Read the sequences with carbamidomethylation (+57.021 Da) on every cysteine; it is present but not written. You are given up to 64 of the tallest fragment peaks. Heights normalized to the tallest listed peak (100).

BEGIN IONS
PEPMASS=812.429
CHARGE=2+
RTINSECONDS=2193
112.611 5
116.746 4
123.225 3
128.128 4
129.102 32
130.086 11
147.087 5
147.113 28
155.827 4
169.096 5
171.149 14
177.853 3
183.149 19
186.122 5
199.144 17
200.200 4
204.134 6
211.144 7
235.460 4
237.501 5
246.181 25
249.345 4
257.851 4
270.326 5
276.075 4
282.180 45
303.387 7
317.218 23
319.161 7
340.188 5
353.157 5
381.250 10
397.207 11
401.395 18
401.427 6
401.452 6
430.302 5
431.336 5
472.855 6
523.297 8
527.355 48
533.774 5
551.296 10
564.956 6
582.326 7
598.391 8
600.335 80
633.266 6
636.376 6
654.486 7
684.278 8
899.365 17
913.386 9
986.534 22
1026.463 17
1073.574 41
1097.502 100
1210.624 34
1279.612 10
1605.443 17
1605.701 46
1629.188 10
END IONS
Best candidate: VVSQHSDCLAPIAVK
Conf.: confident, 99%
Formula: C70H118N20O22S; Theoretical neutral mass: 1622.8450 Da; Matched intensity: 61%; Bond coverage: 11 of 14; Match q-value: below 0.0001; Taxon: Schistosoma mansoni; Measured neutral mass: 1622.843 Da
Peak labels:
- 129.10: y1-H2O
- 130.09: y1-NH3
- 147.11: y1
- 169.10: int(AP)
- 171.15: a2
- 183.15: int(PI-CO)
- 199.14: b2
- 211.14: int(PI)
- 246.18: y2
- 282.18: int(LAP)
- 317.22: y3
- 353.16: int(SQH)
- 381.25: int(PIAV)
- 397.21: b4-NH3
- 430.30: y4
- 523.30: a5
- 527.36: y5
- 551.30: b5
- 598.39: y6
- 913.39: b8
- 986.53: y9
- 1026.46: b9
- 1073.57: y10
- 1097.50: b10
- 1210.62: y11

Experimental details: The sample is from Schistosoma mansoni. Recorded for this sample: material: esophageal fragment of adult worm; time: adult, 45 days after mouse infection. Peptides were produced with trypsin as the protease. MS instrument: Q Exactive HF.